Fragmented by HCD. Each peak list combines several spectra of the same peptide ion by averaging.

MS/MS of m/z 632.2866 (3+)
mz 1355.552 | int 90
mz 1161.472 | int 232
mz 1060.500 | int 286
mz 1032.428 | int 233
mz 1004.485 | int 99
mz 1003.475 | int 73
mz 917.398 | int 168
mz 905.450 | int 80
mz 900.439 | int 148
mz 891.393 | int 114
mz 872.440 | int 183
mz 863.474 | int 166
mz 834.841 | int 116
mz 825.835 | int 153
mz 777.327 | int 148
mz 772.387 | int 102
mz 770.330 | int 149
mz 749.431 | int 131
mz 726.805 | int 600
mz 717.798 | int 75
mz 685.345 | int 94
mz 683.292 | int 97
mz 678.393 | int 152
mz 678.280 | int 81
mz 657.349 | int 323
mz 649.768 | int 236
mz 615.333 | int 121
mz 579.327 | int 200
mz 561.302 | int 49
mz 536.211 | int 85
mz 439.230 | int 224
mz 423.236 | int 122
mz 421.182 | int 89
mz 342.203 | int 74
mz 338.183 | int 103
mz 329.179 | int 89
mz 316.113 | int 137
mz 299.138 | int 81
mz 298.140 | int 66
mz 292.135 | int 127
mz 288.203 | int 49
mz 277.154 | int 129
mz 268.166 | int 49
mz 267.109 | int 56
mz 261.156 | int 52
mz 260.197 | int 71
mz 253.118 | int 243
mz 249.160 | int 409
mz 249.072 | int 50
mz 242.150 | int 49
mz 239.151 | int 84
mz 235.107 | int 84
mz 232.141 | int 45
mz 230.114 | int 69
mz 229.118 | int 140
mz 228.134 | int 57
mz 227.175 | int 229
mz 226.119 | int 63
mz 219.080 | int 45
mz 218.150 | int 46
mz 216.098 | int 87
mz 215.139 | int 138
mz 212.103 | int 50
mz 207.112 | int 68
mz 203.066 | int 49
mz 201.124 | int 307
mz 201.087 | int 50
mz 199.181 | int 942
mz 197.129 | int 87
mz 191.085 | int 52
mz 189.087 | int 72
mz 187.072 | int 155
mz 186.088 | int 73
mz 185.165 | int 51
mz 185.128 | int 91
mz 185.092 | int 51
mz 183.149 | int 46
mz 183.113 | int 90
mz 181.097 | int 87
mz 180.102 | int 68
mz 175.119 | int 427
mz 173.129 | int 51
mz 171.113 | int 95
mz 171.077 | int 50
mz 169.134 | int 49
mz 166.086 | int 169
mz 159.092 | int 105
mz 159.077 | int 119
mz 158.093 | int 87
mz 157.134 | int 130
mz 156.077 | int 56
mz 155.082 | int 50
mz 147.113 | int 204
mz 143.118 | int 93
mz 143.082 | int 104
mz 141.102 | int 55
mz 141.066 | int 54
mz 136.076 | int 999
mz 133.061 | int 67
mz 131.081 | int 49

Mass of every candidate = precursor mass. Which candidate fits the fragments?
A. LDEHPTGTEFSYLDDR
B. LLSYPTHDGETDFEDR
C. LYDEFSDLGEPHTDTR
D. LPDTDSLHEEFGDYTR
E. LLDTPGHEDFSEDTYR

Best fit: E
Matched fragment ions of the b and y series: 3 for A, 4 for B, 3 for C, 3 for D and 16 for E.

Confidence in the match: 0.99
Fragment assignments:
m/z 175.12: y1+
m/z 338.18: y2+
m/z 439.23: y3+
m/z 770.33: y6+
m/z 917.40: y7+
m/z 1032.43: y8+
m/z 1161.47: y9+
m/z 649.77: y10++
m/z 1355.55: y11+
m/z 678.28: y11++
m/z 726.81: y12++
m/z 777.33: y13++
m/z 834.84: y14++
m/z 891.39: y15++
m/z 227.18: b2+
m/z 342.20: b3+
m/z 158.09: y1-NH3+
m/z 717.80: y12-H2O++
m/z 825.84: y14-H2O++
m/z 199.18: a2+
m/z 155.08: PG internal
m/z 201.12: LD-CO internal
m/z 207.11: FS-CO internal
m/z 229.12: LD internal
m/z 235.11: FS internal
m/z 267.11: HE internal
m/z 292.14: PGH internal
m/z 421.18: PGHE internal
m/z 536.21: PGHED internal
m/z 136.08: imm. Y